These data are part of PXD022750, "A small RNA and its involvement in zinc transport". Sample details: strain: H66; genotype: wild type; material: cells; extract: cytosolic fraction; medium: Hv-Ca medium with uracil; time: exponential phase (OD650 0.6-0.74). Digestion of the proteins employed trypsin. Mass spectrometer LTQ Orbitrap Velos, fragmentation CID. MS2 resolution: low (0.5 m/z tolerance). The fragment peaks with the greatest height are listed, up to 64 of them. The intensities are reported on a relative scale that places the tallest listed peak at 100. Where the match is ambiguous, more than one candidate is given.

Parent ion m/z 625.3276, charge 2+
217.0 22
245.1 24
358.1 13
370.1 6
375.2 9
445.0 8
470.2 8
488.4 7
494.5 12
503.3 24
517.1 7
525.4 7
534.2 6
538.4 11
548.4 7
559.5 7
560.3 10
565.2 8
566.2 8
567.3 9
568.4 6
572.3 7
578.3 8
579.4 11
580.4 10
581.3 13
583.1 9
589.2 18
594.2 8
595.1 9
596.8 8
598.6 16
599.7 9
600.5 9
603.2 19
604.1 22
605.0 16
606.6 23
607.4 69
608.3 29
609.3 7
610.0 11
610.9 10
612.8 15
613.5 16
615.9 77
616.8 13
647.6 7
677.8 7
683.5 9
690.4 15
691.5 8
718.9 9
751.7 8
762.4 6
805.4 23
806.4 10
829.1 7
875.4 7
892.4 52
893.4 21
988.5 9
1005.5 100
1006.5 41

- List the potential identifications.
  MILSDSDILSR
Confidence in the match: 99%

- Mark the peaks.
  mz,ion
375.2,y3
488.4,y4
690.4,y6
805.4,y7
892.4,y8
1005.5,y9
503.3,y9 2+
245.1,b2
560.3,b5
762.4,b7
988.5,b9
470.2,y4-H2O
217.0,a2
615.9,prec-H2O 2+
691.5,y6 isotope
806.4,y7 isotope
893.4,y8 isotope
1006.5,y9 isotope

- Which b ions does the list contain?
  b2, b5, b7 and b9.

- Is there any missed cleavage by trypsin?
  None were missed.

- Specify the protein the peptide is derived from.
  dCTP deaminase (dcd, A0A6C0US29), residues 1 to 11.

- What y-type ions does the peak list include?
  y3, y4, y6, y7, y8 and y9.